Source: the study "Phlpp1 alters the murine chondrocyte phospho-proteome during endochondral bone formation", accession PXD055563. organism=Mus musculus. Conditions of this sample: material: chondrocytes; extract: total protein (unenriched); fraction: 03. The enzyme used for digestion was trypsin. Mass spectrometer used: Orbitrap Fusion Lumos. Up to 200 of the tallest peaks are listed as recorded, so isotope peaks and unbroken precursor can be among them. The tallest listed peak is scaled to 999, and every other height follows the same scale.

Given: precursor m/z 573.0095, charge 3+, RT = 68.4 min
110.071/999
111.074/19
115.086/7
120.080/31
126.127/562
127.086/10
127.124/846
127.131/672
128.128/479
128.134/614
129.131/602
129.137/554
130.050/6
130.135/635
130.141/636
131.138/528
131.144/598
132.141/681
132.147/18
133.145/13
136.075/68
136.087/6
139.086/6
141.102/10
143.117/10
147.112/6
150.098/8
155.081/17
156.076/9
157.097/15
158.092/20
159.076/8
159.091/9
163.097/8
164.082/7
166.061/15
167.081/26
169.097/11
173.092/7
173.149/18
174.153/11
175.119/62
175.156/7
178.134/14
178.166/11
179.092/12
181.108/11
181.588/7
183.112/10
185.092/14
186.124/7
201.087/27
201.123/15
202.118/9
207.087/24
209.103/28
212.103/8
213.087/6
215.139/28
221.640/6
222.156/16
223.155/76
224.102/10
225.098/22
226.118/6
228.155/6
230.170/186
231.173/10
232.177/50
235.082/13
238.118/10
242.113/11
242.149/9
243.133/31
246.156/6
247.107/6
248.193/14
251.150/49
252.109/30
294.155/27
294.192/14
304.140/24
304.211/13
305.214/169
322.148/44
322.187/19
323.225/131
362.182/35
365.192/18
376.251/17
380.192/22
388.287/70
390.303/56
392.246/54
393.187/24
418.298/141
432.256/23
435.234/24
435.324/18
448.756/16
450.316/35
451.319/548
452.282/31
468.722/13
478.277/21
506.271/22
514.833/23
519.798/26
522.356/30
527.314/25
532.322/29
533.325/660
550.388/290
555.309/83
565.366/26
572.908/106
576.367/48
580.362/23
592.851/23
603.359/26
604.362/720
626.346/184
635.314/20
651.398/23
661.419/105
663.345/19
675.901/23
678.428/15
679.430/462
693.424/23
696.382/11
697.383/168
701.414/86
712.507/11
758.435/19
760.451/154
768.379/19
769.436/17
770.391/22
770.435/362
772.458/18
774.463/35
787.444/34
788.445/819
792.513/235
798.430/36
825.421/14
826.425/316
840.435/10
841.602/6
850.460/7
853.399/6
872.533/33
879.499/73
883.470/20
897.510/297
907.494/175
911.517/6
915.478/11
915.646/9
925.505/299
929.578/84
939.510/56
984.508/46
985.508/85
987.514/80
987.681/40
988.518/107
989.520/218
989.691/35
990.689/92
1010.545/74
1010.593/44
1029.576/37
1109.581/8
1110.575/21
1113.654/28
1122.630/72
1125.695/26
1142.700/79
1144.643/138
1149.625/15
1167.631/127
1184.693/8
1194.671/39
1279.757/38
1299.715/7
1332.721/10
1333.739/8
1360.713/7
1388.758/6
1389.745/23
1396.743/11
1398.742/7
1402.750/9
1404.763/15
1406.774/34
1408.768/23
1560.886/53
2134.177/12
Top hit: [+304.2071]-LDAPSHIEVK[+304.2071] (99%)
Modified residues: a TMTpro tag on the N-terminus and a TMTpro tag on K10
Elemental formula: C65[13C]14H131N15[15N]4O22
Precursor error: -0.0 ppm
Explained intensity: 77%
Protein's organism: Mus musculus
Measured neutral mass: 1716.007 Da
Residues whose order the peaks leave open: none
Peak annotations: imm H 110.071, imm H+i 111.074, reporter ion 126.127, reporter ion 127.124, reporter ion 127.131, reporter ion 128.128, reporter ion 128.134, reporter ion 129.131, reporter ion 129.137, reporter ion 130.135, reporter ion 130.141, reporter ion 131.138, reporter ion 131.144, reporter ion 132.141, reporter ion 132.147, reporter ion 133.145, internal-AP-CO 141.102, internal-PS-CO 157.097, internal-PS-H2O 167.081, internal-AP 169.097, internal-PS 185.092, internal-SH-H2O 207.087, internal-IE-CO 215.139, internal-HI-CO 223.155, internal-SH 225.098, internal-IE 243.133, internal-HI 251.150, internal-PSH-H2O 304.140, tag ion 305.214, internal-PSH 322.148, internal-HIE-H2O 362.182, internal-HIE 380.192, a1 390.303, internal-APSH 393.187, b1 418.298, internal-PSHI 435.234, y1 451.319, b7(2+) 519.798, b2 533.325, y2 550.388, a3 576.367, y8(2+) 592.851, b3 604.362, y3-H2O 661.419, internal-PSHIEV 663.345, y3 679.430, b4 701.414, a5 760.451, b5-H2O 770.435, b5 788.445, y4 792.513, a6 897.510, b6-H2O 907.494, b6 925.505, y5 929.578, y7 1113.654, b8-H2O 1149.625, b8 1167.631, y8 1184.693, y9 1299.715